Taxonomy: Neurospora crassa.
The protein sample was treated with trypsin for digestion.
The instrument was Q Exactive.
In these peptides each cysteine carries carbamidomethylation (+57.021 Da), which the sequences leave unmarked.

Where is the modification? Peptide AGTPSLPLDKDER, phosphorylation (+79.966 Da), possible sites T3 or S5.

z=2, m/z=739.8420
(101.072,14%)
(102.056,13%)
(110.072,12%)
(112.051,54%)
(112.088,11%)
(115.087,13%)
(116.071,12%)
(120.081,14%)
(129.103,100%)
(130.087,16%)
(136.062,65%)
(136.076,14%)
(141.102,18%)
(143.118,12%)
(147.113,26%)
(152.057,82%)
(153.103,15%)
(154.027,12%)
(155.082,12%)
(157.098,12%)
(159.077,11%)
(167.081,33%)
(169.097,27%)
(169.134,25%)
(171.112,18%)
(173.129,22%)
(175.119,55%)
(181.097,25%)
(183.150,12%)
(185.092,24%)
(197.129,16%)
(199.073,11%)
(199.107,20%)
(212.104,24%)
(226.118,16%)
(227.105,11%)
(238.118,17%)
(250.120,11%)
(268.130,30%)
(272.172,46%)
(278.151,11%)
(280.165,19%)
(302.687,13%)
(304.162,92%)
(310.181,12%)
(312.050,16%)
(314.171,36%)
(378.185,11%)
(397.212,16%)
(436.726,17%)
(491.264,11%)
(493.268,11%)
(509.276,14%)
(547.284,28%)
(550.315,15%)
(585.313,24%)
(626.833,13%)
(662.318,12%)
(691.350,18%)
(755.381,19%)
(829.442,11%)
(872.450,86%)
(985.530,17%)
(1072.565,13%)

T3 carries the modification: AGT(ph)PSLPLDKDER. The assignment to T3 agrees with y10(2+) at 585.313 and y9 at 1072.565, while the assignment to S5 does not.

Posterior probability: 90%
Fragment ions: 101.072: a2, 102.056: imm. E, 112.088: imm. R-17, 175.119: y1, 212.104: b3-98, 304.162: y2, 436.726: y7(2+), 493.268: y8(2+), 509.276: b6-98, 547.284: y4, 585.313: y10(2+), 626.833: y11-98(2+), 662.318: y5, 872.450: y7, 985.530: y8, 1072.565: y9